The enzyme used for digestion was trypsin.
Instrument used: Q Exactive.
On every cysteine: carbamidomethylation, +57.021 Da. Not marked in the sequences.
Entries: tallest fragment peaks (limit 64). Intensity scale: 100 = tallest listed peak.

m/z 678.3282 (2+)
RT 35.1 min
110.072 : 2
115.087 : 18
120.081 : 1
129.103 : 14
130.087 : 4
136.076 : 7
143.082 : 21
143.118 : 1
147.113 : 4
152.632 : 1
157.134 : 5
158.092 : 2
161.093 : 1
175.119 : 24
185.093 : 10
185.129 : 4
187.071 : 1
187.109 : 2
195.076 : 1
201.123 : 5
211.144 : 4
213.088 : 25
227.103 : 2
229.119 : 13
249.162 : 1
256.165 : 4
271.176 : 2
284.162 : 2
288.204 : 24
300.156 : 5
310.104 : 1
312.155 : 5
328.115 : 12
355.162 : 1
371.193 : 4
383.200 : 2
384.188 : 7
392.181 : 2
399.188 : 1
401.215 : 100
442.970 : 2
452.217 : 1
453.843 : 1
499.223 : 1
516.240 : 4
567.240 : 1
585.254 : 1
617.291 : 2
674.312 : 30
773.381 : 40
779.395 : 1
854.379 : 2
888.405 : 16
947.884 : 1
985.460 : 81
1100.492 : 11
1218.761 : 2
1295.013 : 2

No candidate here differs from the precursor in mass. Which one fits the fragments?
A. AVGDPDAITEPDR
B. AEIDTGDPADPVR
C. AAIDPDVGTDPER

Choice C, AAIDPDVGTDPER.

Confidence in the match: very high, 99%
What each peak is:
ion	m/z
y3	401.215
y9	985.460
y7	773.381
y6	674.312
int. DP	213.088
y1	175.119
b2	143.082
a2	115.087
y8	888.405
int. ID	229.119
int. DPD	328.115
y10	1100.492
int. DP-28	185.093
y3-17	384.188
int. AID	300.156
int. PDV	312.155
int. AI-28	157.134
int. ID-28	201.123
b3	256.165
y4	516.240
int. AI	185.129
b4	371.193
y5	617.291
y1-17	158.092
int. PE	227.103
y3-18	383.200
int. PDVGTD	585.254